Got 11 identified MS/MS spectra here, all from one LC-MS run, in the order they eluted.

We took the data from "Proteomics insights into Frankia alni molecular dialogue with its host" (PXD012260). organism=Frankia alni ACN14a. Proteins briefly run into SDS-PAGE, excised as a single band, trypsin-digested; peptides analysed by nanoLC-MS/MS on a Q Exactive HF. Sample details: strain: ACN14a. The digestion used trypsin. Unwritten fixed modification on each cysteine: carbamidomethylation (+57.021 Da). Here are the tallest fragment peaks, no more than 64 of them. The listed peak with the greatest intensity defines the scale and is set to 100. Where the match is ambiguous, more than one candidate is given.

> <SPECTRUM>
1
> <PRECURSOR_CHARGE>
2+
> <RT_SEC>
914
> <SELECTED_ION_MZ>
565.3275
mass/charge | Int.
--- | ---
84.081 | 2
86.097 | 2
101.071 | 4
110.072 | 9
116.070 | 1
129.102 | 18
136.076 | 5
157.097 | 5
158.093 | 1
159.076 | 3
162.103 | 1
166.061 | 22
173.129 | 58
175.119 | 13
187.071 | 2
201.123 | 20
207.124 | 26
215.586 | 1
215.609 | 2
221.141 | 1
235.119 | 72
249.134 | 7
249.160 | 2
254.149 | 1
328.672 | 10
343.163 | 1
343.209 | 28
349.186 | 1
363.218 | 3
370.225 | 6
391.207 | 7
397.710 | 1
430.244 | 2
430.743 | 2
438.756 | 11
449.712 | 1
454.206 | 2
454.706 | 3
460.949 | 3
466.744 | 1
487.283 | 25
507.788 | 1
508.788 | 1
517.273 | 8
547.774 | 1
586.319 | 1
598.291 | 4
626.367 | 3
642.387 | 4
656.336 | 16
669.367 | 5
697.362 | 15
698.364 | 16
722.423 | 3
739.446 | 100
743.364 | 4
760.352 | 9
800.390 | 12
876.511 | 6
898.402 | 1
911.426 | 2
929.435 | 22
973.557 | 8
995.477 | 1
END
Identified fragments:
642.387 → y5
739.446 → y6
370.225 → y6²⁺
876.511 → y7
438.756 → y7²⁺
973.557 → y8
487.283 → y8²⁺
157.097 → b2
254.149 → b3
391.207 → b4
722.423 → y6-NH3
430.244 → y7-NH3²⁺
129.102 → a2
84.081 → Imm-K-NH3
86.097 → Imm-L/I
110.072 → Imm-H
Best match: GVPHPPRKEL
Chance of being right: 90%
Theoretical neutral mass: 1128.6404 Da | Precursor error: +0.1 ppm | Bonds covered: 4 of 9 | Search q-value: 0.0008 | Taxon: Frankia alni | Precursor neutral mass: 1128.640 Da
Likely interfering peptide: TVEGSPTDPAR (2+), giving y1 175.119, b2 201.123, y3 343.209, y6 656.336, y7 743.364, y8 800.390, y9 929.435

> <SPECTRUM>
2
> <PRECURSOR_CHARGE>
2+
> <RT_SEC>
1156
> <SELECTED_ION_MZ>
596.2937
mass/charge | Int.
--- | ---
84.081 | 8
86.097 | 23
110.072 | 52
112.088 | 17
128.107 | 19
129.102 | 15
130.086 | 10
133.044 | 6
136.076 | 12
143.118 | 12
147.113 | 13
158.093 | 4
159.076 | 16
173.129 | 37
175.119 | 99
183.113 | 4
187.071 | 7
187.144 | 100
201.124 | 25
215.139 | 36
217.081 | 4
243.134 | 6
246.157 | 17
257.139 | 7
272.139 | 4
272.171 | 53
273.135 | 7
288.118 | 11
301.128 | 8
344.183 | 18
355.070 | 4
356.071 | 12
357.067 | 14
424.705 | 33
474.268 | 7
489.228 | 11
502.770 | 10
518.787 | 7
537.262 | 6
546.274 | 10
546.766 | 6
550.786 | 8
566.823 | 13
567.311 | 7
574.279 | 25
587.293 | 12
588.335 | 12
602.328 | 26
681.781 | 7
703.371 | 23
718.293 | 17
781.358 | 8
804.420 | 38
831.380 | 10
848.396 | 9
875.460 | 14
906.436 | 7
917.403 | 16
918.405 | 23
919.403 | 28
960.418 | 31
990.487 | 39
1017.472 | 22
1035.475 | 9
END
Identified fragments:
175.119 → y1
424.705 → y6²⁺
489.228 → y7²⁺
215.139 → b2
344.183 → b3
1017.472 → b8
158.093 → y1-NH3
272.139 → y2-H2O
718.293 → y5-NH3
831.380 → y6-NH3
960.418 → y7-NH3
537.262 → y8-NH3²⁺
187.144 → a2
587.293 → parent-H2O²⁺
86.097 → Imm-L/I
112.088 → Imm-R-NH3
133.044 → Imm-C(cam)
Best match: TIEICERDR
Chance of being right: 90%
Theoretical neutral mass: 1190.5714 Da | Precursor error: +1.2 ppm | Bonds covered: 3 of 8 | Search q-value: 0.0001 | Taxon: Frankia alni | Precursor neutral mass: 1190.573 Da

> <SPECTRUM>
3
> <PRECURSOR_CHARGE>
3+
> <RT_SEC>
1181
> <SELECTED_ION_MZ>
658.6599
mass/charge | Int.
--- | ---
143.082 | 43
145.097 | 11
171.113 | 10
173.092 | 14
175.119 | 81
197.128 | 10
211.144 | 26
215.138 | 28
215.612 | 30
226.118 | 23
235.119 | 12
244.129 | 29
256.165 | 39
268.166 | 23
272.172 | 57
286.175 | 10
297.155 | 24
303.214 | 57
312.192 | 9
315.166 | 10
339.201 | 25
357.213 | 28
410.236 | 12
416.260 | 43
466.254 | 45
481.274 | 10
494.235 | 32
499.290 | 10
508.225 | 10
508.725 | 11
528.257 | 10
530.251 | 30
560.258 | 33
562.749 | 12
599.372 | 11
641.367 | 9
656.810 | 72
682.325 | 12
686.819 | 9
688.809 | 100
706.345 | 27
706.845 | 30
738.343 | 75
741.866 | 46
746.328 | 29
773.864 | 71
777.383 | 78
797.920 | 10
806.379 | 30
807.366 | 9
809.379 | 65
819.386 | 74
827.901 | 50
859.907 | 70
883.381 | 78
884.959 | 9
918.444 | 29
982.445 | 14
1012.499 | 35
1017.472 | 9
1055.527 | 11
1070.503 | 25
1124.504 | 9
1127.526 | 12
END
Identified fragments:
175.119 → y1
530.251 → y4
746.328 → y6
883.381 → y7
982.445 → y8
560.258 → y9²⁺
688.809 → y12²⁺
738.343 → y13²⁺
773.864 → y14²⁺
809.379 → y15²⁺
859.907 → y16²⁺
143.082 → b2
256.165 → b3
357.213 → b4
499.290 → b6
466.254 → y4-CH4SO
682.325 → y6-CH4SO
819.386 → y7-CH4SO
528.257 → y9-CH4SO²⁺
656.810 → y12-CH4SO²⁺
706.345 → y13-CH4SO²⁺
741.866 → y14-CH4SO²⁺
777.383 → y15-CH4SO²⁺
827.901 → y16-CH4SO²⁺
339.201 → b4-H2O
410.236 → b5-H2O
481.274 → b6-H2O
145.097 → internal-TA-CO
171.113 → internal-AV
173.092 → internal-TA
197.128 → internal-LT-H2O
215.138 → internal-LT
226.118 → internal-TAA-H2O
244.129 → internal-TAA
268.166 → internal-ALT-H2O
286.175 → internal-ALT
706.845 → y13-CH4SO²⁺+i
Best match: AALTAAVGAEHVHTDAHM(+15.99)R
Chance of being right: 99%
Theoretical neutral mass: 1972.9537 Da | Precursor error: +2.1 ppm | Bonds covered: 12 of 18 | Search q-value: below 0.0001 | Taxon: Frankia alni | Precursor neutral mass: 1972.958 Da

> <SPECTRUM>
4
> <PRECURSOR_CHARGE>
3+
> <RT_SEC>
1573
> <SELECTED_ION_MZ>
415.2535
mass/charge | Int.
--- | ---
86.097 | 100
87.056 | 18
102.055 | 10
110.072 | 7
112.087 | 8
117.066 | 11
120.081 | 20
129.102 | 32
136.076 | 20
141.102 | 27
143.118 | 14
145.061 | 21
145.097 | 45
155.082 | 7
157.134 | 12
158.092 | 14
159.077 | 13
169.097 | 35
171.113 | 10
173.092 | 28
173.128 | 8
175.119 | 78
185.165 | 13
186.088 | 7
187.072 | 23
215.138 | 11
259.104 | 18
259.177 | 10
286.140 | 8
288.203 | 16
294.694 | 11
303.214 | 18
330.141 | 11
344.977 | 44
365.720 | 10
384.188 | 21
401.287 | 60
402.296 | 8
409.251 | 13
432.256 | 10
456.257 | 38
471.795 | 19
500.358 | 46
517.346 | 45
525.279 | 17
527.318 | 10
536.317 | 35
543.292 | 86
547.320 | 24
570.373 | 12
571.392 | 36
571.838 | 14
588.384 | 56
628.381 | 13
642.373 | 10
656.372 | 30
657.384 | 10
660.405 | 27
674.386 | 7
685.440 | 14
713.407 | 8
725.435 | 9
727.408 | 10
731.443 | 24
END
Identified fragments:
175.119 → y1
303.214 → y2
517.346 → y4
259.177 → y4²⁺
588.384 → y5
294.694 → y5²⁺
456.257 → b4
543.292 → b5
656.372 → b6
727.408 → b7
158.092 → y1-NH3
570.373 → y5-H2O
525.279 → b5-H2O
628.381 → a6
409.251 → parent-H2O³⁺
86.097 → Imm-L/I
112.087 → Imm-R-NH3
Best match: RLADSLATLKR
Chance of being right: 99%
Theoretical neutral mass: 1242.7408 Da | Precursor error: -1.7 ppm | Bonds covered: 6 of 10 | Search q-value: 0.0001 | Taxon: Frankia alni | Precursor neutral mass: 1242.739 Da

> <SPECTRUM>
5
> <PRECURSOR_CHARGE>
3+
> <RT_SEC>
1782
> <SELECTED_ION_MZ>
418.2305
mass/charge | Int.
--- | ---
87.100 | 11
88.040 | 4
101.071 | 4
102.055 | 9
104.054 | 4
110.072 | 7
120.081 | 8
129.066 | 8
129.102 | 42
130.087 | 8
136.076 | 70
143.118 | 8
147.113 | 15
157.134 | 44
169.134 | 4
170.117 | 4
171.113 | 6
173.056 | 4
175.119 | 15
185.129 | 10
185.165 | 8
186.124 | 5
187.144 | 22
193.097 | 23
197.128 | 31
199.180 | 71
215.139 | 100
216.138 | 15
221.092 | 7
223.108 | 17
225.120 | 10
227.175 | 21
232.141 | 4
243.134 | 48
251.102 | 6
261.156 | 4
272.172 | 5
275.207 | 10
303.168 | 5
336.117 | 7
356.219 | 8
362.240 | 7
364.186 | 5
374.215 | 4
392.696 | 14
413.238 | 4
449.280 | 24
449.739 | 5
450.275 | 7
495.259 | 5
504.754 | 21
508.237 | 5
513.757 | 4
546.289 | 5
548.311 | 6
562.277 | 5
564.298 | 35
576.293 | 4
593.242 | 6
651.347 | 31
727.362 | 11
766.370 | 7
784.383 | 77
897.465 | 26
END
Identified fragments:
147.113 → y1
275.207 → y2
362.240 → y3
564.298 → y5
727.362 → y6
364.186 → y6²⁺
784.383 → y7
392.696 → y7²⁺
897.465 → y8
513.757 → y9²⁺
227.175 → b2
356.219 → b3
129.102 → y1-H2O
130.087 → y1-NH3
216.138 → y4-H2O²⁺
546.289 → y5-H2O
766.370 → y7-H2O
504.754 → y9-H2O²⁺
199.180 → a2
143.118 → internal-IG-CO
171.113 → internal-IG
193.097 → internal-GY-CO
215.139 → internal-LE-CO
221.092 → internal-GY
243.134 → internal-LE
303.168 → internal-SSK
336.117 → internal-GYD
413.238 → internal-LEIG
88.040 → Imm-D
102.055 → Imm-E
136.076 → Imm-Y
Best match: ILEIGYDSSKK
Chance of being right: 99%
Theoretical neutral mass: 1251.6711 Da | Precursor error: -1.1 ppm | Bonds covered: 8 of 10 | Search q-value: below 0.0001 | Taxon: Frankia alni | Precursor neutral mass: 1251.670 Da

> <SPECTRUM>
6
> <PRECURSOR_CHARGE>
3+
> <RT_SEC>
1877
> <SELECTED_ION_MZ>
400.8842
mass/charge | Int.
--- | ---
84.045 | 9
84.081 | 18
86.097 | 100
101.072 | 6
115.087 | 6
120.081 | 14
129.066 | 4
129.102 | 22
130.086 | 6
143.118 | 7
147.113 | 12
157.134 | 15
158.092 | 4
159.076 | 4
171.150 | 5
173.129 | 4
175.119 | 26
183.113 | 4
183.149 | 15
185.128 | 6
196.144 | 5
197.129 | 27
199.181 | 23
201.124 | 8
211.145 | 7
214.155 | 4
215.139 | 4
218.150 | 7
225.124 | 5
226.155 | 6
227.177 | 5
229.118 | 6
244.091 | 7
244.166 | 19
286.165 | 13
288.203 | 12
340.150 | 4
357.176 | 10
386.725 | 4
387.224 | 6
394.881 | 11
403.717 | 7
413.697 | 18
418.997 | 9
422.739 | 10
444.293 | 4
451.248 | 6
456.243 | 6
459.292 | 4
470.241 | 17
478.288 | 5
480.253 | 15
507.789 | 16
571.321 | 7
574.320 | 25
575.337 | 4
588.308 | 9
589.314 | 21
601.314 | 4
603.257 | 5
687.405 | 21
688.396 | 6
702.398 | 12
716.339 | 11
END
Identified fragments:
147.113 → y1
244.166 → y2
387.224 → y6²⁺
422.739 → y7²⁺
480.253 → y8²⁺
357.176 → b3
129.102 → y1-H2O
130.086 → y1-NH3
226.155 → y2-H2O
225.124 → b2-NH3
340.150 → b3-NH3
413.697 → b7-H2O²⁺
470.241 → b8-H2O²⁺
101.072 → a1
214.155 → a2
394.881 → parent-H2O³⁺
84.045 → Imm-E-H2O
84.081 → Imm-K-NH3
86.097 → Imm-L/I
Best match: QLDAMRELPK
Chance of being right: 99%
Theoretical neutral mass: 1199.6332 Da | Precursor error: -2.1 ppm | Bonds covered: 5 of 9 | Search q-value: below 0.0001 | Taxon: Frankia alni | Precursor neutral mass: 1199.631 Da

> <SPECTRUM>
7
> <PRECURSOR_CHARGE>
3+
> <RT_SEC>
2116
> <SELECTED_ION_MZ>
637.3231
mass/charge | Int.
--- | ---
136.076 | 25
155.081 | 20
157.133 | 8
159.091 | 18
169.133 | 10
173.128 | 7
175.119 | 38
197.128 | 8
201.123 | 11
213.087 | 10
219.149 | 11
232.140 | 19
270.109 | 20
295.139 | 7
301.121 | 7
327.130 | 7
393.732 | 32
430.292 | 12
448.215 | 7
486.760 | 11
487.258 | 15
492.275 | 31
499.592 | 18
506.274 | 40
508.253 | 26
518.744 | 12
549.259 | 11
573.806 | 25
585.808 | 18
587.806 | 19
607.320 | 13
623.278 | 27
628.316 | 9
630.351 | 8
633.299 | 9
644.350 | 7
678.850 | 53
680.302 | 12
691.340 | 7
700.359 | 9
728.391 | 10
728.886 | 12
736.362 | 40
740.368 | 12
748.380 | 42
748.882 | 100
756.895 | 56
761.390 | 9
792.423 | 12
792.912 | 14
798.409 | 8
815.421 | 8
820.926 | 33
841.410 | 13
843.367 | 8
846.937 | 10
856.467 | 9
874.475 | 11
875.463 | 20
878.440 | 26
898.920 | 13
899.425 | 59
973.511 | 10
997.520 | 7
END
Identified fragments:
175.119 → y1
232.140 → y2
508.253 → y4
623.278 → y5
736.362 → y6
899.425 → y7
518.744 → y8²⁺
633.299 → b5
761.390 → b6
874.475 → b7
506.274 → b8²⁺
587.806 → b9²⁺
644.350 → b10²⁺
856.467 → b7-H2O
219.149 → a2
136.076 → Imm-Y
Best match: FVDRDKLHYIDFEGR
Chance of being right: 99%
Theoretical neutral mass: 1908.9482 Da | Precursor error: -0.4 ppm | Bonds covered: 9 of 14 | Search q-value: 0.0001 | Taxon: Frankia alni | Precursor neutral mass: 1908.947 Da
Likely interfering peptide: MKDGQDDIYYMTGESR (3+), giving y4 448.215, y5 549.259, y6 680.302, y7 843.367

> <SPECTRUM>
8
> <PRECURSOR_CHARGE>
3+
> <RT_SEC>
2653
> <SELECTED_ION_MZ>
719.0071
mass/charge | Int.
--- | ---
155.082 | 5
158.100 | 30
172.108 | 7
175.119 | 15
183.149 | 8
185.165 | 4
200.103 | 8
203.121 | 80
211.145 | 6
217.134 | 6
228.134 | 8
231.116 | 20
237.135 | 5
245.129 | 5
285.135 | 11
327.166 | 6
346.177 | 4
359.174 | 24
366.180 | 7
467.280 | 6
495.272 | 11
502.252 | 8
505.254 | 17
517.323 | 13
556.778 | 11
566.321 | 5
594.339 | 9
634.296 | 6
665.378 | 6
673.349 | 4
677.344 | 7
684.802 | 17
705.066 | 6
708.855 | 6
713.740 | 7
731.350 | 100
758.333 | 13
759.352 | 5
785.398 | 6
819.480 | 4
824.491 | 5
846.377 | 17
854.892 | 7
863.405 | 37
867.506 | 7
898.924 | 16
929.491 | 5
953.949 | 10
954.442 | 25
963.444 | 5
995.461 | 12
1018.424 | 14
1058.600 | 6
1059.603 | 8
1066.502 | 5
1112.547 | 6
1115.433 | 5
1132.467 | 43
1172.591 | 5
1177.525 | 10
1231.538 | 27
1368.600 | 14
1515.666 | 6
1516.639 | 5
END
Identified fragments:
175.119 → y1
505.254 → y4
634.296 → y5
731.350 → y6
366.180 → y6²⁺
846.377 → y7
1018.424 → y9
1132.467 → y10
1231.538 → y11
1368.600 → y12
684.802 → y12²⁺
1515.666 → y13
758.333 → y13²⁺
863.405 → y15²⁺
898.924 → y16²⁺
231.116 → b2
359.174 → b3
1115.433 → y10-NH3
854.892 → y15-NH3²⁺
953.949 → y17-H2O²⁺
954.442 → y17-NH3²⁺
203.121 → a2
172.108 → internal-QA-CO
183.149 → internal-PI-CO
200.103 → internal-QA
211.145 → internal-PI
228.134 → internal-VQ
237.135 → internal-HV
285.135 → internal-FH
495.272 → internal-PIFH
594.339 → internal-PIFHV
Best match: MVQAPIFHVNGDDPEACVR
Chance of being right: 99%
Theoretical neutral mass: 2153.9986 Da | Precursor error: +0.4 ppm | Bonds covered: 13 of 18 | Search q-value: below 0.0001 | Taxon: Frankia alni | Precursor neutral mass: 2153.999 Da

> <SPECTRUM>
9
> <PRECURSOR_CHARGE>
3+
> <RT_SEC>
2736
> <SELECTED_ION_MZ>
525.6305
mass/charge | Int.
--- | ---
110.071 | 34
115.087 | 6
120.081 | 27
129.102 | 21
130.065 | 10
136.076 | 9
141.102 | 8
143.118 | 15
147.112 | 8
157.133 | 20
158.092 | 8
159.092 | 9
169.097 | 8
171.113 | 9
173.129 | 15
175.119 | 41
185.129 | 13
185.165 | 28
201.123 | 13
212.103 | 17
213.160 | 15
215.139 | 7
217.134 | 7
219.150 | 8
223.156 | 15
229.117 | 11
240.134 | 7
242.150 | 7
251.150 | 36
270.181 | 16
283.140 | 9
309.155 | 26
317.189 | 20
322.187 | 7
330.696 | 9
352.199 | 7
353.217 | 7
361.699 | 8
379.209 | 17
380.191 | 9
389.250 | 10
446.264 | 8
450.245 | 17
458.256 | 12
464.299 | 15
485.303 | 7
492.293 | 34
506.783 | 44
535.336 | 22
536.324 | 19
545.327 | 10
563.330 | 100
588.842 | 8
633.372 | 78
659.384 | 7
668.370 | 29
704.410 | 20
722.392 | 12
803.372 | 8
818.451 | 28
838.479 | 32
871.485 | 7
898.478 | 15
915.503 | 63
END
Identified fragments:
175.119 → y1
389.250 → y3
536.324 → y4
633.372 → y5
317.189 → y5²⁺
704.410 → y6
818.451 → y7
915.503 → y8
458.256 → y8²⁺
506.783 → y9²⁺
251.150 → b2
322.187 → b3
379.209 → b4
492.293 → b5
563.330 → b6
330.696 → b7²⁺
871.485 → b9
158.092 → y1-NH3
898.478 → y8-NH3
223.156 → a2
464.299 → a5
535.336 → a6
141.102 → internal-AP-CO
143.118 → internal-GI-CO
157.133 → internal-LA-CO
169.097 → internal-AP
171.113 → internal-GI
185.129 → internal-LA
212.103 → internal-PN
215.139 → internal-TI
242.150 → internal-LAG
283.140 → internal-PNA
309.155 → internal-PPN
380.191 → internal-APPN
110.071 → Imm-H
120.081 → Imm-F
Best match: HLAGIAPPNAPFTIR
Chance of being right: 99%
Theoretical neutral mass: 1573.8729 Da | Precursor error: -2.0 ppm | Bonds covered: 12 of 14 | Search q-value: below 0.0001 | Taxon: Frankia alni | Precursor neutral mass: 1573.870 Da

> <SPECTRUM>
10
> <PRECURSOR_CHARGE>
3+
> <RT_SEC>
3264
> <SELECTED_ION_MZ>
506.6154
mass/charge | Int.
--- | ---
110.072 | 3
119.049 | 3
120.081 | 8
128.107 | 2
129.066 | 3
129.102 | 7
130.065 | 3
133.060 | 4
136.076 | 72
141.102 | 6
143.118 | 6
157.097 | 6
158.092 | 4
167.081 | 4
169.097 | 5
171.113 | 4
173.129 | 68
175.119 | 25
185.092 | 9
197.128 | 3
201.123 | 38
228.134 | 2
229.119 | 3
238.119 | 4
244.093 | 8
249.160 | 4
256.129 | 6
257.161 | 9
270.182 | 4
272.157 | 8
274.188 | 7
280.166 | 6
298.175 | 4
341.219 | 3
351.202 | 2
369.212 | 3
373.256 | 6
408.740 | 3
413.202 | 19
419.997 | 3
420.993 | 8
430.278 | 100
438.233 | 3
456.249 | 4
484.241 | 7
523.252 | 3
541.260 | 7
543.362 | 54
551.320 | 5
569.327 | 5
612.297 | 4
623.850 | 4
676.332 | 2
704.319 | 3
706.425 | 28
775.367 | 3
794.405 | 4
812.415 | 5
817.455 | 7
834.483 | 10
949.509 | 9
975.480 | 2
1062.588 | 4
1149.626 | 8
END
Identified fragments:
175.119 → y1
274.188 → y2
373.256 → y3
430.278 → y4
543.362 → y5
706.425 → y6
834.483 → y7
949.509 → y8
1062.588 → y9
1149.626 → y10
623.850 → y11²⁺
201.123 → b2
369.212 → b4
456.249 → b5
569.327 → b6
812.415 → b8
975.480 → b9
158.092 → y1-NH3
257.161 → y2-NH3
817.455 → y7-NH3
351.202 → b4-H2O
438.233 → b5-H2O
551.320 → b6-H2O
794.405 → b8-H2O
173.129 → a2
341.219 → a4
129.102 → internal-GV-CO
141.102 → internal-AP-CO
143.118 → internal-VA-CO
157.097 → internal-GV
167.081 → internal-PS-H2O
169.097 → internal-AP
171.113 → internal-VA
185.092 → internal-PS
229.119 → internal-LD
238.119 → internal-APS-H2O
244.093 → internal-DQ
256.129 → internal-APS
270.182 → internal-LGV
280.166 → internal-PSL-H2O
298.175 → internal-PSL
413.202 → internal-PSLD
541.260 → internal-PSLDQ
136.076 → Imm-Y
Best match: TVAPSLDQYLGVVR
Chance of being right: 99%
Theoretical neutral mass: 1516.8249 Da | Precursor error: -0.4 ppm | Bonds covered: 12 of 13 | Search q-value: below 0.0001 | Taxon: Frankia alni | Precursor neutral mass: 1516.824 Da

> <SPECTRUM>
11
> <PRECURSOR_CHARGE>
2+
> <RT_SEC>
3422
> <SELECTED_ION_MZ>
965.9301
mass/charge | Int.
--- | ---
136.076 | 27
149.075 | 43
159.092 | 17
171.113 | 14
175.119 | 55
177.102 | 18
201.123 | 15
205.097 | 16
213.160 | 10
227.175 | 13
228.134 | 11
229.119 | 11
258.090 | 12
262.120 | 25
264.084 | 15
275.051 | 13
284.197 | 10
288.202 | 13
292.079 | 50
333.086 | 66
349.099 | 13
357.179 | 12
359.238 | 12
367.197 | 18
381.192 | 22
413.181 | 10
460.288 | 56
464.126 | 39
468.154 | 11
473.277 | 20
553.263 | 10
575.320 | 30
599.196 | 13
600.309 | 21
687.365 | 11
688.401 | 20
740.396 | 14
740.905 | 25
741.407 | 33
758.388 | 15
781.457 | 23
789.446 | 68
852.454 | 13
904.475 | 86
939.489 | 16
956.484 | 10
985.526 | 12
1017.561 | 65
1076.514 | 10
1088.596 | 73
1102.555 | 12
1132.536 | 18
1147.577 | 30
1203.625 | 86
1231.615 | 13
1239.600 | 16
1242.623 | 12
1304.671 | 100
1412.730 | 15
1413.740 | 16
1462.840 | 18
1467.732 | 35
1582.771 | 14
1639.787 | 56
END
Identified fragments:
175.119 → y1
288.202 → y2
359.238 → y3
460.288 → y4
575.320 → y5
688.401 → y6
789.446 → y7
904.475 → y8
1017.561 → y9
1088.596 → y10
1203.625 → y11
1304.671 → y12
1467.732 → y13
1582.771 → y14
1639.787 → y15
292.079 → b2
349.099 → b3
464.126 → b4
264.084 → a2
201.123 → internal-LD-CO
229.119 → internal-LD
333.086 → internal-CGD
136.076 → Imm-Y
Best match: MCGDYTDALDTIDTALR
Chance of being right: 99%
Theoretical neutral mass: 1929.8448 Da | Precursor error: +0.4 ppm | Bonds covered: 15 of 16 | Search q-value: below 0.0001 | Taxon: Frankia alni | Precursor neutral mass: 1929.846 Da